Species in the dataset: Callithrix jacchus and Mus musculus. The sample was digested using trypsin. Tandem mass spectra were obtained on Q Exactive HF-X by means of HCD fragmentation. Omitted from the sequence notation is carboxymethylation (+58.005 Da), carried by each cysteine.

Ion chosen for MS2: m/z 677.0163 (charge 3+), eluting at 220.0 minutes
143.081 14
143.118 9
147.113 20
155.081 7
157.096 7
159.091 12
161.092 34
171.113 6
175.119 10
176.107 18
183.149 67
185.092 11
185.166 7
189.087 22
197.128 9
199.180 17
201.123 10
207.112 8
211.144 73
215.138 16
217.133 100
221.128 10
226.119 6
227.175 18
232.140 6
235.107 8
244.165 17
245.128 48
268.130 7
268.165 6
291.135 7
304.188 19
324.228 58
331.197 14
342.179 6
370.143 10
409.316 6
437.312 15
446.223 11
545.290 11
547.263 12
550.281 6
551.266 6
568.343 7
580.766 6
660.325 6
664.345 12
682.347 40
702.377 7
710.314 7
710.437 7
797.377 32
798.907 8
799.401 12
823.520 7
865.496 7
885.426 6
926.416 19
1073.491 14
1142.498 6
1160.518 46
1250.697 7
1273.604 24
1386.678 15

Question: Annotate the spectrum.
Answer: 147.113 is y1 +K, 244.165 is y2 +P, 331.197 is y3 +S, 446.223 is y4 +D, 545.290 is y5 +V, 682.347 is y6 +H, 797.377 is y7 +N(deam), 926.416 is y8 +E, 1073.491 is y9 +F, 1160.518 is y10 +S, 580.766 is y10 2+, 1273.604 is y11 +L, 1386.678 is y12 +L, 798.907 is y14 2+ +PI, 189.087 is b2 +TS, 157.096 is y3-H2O 2+, 664.345 is y6-H2O, 1142.498 is y10-H2O, 268.130 is b3-H2O, 161.092 is a2, 324.228 is int PIL, 342.179 is int PFP, 437.312 is int PILL

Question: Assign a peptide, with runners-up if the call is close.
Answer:
  TSPFPILLSFEN(deam)HVDSPK | 0.99

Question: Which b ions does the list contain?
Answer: b2.

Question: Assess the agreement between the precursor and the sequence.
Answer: Referenced to the computed m/z of 677.0141, the error is +3.3 ppm.